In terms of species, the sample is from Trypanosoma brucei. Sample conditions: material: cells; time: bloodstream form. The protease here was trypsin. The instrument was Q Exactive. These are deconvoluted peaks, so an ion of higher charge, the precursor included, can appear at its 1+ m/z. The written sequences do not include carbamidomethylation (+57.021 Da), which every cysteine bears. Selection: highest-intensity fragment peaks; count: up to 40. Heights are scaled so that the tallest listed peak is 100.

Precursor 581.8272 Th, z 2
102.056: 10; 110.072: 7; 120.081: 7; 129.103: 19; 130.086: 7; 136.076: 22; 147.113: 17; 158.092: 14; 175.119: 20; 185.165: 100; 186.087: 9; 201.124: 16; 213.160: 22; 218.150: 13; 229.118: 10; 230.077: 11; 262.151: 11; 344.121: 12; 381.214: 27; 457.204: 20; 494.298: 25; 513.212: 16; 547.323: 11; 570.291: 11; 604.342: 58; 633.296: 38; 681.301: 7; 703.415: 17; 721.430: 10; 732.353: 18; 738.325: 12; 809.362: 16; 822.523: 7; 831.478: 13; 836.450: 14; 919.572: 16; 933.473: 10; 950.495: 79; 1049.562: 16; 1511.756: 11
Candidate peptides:
1) IVNDNILYAK - 99%
Precursor error: +0.4 ppm
Matched intensity: 57%
Species: Trypanosoma brucei
Neutral mass: 1161.640 Da
Stretches of unproven order: N5-I6
Ions assigned: 129.103 -> y1-H2O, 130.086 -> y1-NH3, 136.076 -> immonium Y, 147.113 -> y1, 185.165 -> a2, 201.124 -> y2-NH3, 213.160 -> b2, 218.150 -> y2, 230.077 -> ND internal, 344.121 -> NDN internal, 381.214 -> y3, 457.204 -> NDNI internal, 494.298 -> y4, 721.430 -> y6, 836.450 -> y7, 933.473 -> y8-NH3, 950.495 -> y8, 1049.562 -> y9